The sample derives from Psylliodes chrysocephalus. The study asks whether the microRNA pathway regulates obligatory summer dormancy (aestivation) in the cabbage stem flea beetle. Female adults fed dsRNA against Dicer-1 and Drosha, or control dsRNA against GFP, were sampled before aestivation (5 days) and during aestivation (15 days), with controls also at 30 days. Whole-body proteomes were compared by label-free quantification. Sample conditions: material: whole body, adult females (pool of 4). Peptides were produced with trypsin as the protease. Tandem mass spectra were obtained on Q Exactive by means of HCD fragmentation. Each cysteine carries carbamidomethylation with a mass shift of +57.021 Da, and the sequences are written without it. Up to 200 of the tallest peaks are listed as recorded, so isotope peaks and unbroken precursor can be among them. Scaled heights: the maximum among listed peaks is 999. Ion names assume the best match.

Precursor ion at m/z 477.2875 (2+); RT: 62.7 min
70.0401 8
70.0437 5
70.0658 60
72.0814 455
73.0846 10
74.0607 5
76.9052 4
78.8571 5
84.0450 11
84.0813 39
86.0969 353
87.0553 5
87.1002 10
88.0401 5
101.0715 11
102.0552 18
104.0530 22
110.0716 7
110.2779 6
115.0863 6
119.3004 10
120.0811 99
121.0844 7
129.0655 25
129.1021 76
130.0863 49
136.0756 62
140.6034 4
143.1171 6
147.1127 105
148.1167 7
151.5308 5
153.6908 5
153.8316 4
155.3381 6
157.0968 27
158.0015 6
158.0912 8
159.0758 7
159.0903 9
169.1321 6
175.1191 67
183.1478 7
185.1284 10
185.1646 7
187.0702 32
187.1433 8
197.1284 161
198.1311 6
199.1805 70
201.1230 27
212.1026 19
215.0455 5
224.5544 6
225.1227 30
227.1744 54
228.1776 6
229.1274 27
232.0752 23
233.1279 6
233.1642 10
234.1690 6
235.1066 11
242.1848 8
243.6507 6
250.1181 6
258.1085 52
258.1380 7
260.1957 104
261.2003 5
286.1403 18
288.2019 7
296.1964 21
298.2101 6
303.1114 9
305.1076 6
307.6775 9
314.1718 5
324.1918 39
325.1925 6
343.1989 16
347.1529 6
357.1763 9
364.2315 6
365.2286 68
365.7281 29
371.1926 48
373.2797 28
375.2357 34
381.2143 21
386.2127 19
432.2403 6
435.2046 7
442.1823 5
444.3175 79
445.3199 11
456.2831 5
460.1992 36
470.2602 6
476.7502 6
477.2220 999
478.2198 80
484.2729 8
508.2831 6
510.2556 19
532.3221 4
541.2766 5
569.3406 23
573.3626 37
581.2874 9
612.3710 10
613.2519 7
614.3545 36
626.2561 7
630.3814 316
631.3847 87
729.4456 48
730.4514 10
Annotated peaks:
mz,ion
72.0814,V immonium
86.0969,L/I immonium
630.3814,y(6)
197.1284,a(2)
147.1127,y(1)
260.1957,y(2)
631.3847,y(6)+i
444.3175,y(4)
129.1021,y(1)-H2O
199.1805,internal IL-CO
365.2286,y(7)²⁺
227.1744,internal IL
258.1085,internal GEA
130.0863,y(1)-NH3
729.4456,y(7)
371.1926,internal GEAI
324.1918,b(3)
84.0813,K-NH3 immonium
573.3626,y(5)
187.0702,internal GE
225.1227,b(2)
365.7281,y(7)²⁺+i
373.2797,y(3)
157.0968,internal VG
296.1964,a(3)
381.2143,b(4)
510.2556,b(5)
102.0552,E immonium
286.1403,internal VGE
84.0450,a(1)
445.3199,y(4)+i
101.0715,Q immonium
87.1002,L/I immonium+i
612.3710,y(6)-H2O
185.1284,internal AI
730.4514,y(7)+i
73.0846,V immonium+i
357.1763,internal VGEA
581.2874,b(6)
242.1848,y(2)-H2O
148.1167,y(1)+i
159.0758,internal GE-CO
228.1776,internal IL+i
198.1311,a(2)+i
298.2101,internal AIL
325.1925,b(3)+i
314.1718,internal EAI
261.2003,y(2)+i
Proposed peptide: [-17.0265]-QIVGEAILK
Probability: 0.99
Other candidates: none
Elemental formula: C44H76N10O13
Monoisotopic mass: 952.5593 Da
Precursor error: +1.2 ppm
Explained intensity: 57%
Cleavages seen: 7 of 8